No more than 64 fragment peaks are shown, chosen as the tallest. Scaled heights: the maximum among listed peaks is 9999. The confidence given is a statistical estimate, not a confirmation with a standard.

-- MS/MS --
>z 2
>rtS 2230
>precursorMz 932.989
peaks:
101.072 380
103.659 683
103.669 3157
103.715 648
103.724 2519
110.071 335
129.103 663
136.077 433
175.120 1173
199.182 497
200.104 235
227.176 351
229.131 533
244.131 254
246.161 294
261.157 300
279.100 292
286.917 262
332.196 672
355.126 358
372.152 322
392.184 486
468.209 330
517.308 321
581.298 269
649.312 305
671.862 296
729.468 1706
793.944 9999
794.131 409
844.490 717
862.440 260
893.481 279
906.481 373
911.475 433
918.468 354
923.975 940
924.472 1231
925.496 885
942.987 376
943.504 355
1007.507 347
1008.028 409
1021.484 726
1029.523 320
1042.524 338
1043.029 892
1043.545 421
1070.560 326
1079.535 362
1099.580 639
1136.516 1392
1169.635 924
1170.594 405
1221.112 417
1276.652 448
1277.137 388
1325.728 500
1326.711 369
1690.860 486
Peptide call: YDLMGVARDDLVASIAR [probable]
Mods: none
Monoisotopic mass: 1863.9513 Da
Explained intensity: 47%
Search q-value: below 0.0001
Fragment assignments: 175.12 -> y1; 246.16 -> y2; 517.31 -> y5; 729.47 -> y7; 844.49 -> y8; 793.94 -> y15++; 279.10 -> b2; 392.18 -> b3; 1021.48 -> b9; 1136.52 -> b10; 1690.86 -> b16; 229.13 -> y2-NH3; 1169.64 -> y11-NH3; 1325.73 -> y13-NH3; 924.47 -> parent-NH3++; 136.08 -> Imm-Y

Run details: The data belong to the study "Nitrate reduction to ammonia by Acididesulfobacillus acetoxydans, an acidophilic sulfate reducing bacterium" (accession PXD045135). Sampled organism(s): Acididesulfobacillus acetoxydans. Proteins were cut into peptides with trypsin. Acquired on Orbitrap Exploris 480 with HCD.